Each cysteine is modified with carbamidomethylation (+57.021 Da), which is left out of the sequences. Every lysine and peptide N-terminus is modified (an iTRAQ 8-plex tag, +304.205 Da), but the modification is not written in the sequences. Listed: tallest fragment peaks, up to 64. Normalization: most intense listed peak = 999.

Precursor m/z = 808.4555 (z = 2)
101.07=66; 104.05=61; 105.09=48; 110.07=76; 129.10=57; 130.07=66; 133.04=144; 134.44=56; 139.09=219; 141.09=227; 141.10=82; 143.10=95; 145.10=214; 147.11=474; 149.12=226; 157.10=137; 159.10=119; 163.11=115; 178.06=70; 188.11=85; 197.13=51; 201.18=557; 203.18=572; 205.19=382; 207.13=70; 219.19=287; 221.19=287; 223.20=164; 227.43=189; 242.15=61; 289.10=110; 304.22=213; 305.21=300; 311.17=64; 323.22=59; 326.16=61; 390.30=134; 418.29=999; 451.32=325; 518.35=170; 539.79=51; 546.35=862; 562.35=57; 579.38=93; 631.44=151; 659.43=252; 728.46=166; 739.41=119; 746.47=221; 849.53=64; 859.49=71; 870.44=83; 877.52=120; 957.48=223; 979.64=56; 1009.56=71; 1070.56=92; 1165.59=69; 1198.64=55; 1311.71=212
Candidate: LQISMCQK, 99%
Formula: C55[13C]14H122N18[15N]2O19S2
Theoretical neutral mass: 1614.9047 Da
Precursor error: -5.1 ppm
Share of listed intensity explained: 46%
Protein match: peptidylprolyl isomerase (FKBP5, A0A8C2PHW5)
Position in protein: 396-403
Species: Capra hircus
Measured neutral mass: 1614.896 Da
Order not fixed by the main ion series: none
Annotated peaks: immonium Q at 101.07, immonium M at 104.05, immonium C(cam) at 133.04, internal-QI at 242.15, internal-CQ at 289.10, whole tag at 305.21, a1 at 390.30, b1 at 418.29, y1 at 451.32, a2 at 518.35, b2 at 546.35, y2-NH3 at 562.35, y2 at 579.38, a3 at 631.44, b3 at 659.43, b4-H2O at 728.46, y3 at 739.41, b4 at 746.47, b5-H2O at 859.49, y4 at 870.44, b5 at 877.52, y5 at 957.48, y6 at 1070.56, b7 at 1165.59, y7 at 1198.64

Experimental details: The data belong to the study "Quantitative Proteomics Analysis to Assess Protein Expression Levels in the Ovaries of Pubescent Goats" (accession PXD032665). The material is from Capra hircus. Sample details: strain: Anhui white goat; material: ovary; itraq mix: prepubertal and pubertal ovaries. Proteolytic enzyme: trypsin. Data were collected on Q Exactive HF.